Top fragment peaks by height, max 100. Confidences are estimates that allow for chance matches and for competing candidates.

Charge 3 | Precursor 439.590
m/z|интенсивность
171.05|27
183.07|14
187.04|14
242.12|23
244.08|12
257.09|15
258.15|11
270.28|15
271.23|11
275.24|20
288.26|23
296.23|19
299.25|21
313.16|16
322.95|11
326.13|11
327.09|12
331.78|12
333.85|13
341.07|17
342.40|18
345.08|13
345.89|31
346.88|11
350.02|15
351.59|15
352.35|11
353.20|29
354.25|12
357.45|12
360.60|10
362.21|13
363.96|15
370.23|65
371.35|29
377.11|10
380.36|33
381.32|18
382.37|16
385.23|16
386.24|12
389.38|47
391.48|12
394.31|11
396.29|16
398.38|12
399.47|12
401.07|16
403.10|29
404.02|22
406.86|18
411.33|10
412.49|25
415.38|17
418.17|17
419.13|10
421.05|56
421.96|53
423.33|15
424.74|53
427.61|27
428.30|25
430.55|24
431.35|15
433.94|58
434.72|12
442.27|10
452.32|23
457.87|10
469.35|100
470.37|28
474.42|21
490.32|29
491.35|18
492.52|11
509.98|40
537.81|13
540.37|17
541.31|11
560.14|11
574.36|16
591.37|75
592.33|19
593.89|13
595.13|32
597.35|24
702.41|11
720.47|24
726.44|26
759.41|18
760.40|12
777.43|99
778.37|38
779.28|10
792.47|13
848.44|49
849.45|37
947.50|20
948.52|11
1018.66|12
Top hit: KAVAVAGETSQKK (0.99)
Modifications: none
Formula: C56H101N17O19
Theoretical neutral mass: 1315.7460 Da
Backbone bonds with an ion: 10 of 12
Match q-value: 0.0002
Neutral mass: 1315.748 Da
Residues whose order the peaks leave open: A2-V3
Interpreted peaks:
469.35 → b5
777.43 → y7
591.37 → y5
370.23 → b4
433.94 → parent-H2O+++
424.74 → y8++
848.44 → y8
389.38 → y7++
509.98 → y10++
778.37 → y7 isotope
595.13 → y12++
353.20 → b4-NH3
490.32 → y4
470.37 → b5 isotope
726.44 → b8
720.47 → y6
597.35 → b7
452.32 → b5-NH3
474.42 → y9++
299.25 → b3 or b7++
275.24 → y2
947.50 → y9
592.33 → y5 isotope
540.37 → b6
574.36 → y5-NH3
363.96 → b8++
1018.66 → y10
948.52 → y9 isotope
457.87 → b10++

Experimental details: Sample conditions: organism: enrichment culture (Acetobacterium wieringae and Comamonas sp.); material: cells; medium: H2/bicarbonate minimal medium; treatment: no isoprene; time: 10 days. Digestion was done with trypsin. Spectra from Orbitrap Fusion Lumos, fragmentation method HCD. Fragment tolerance: 0.5 m/z.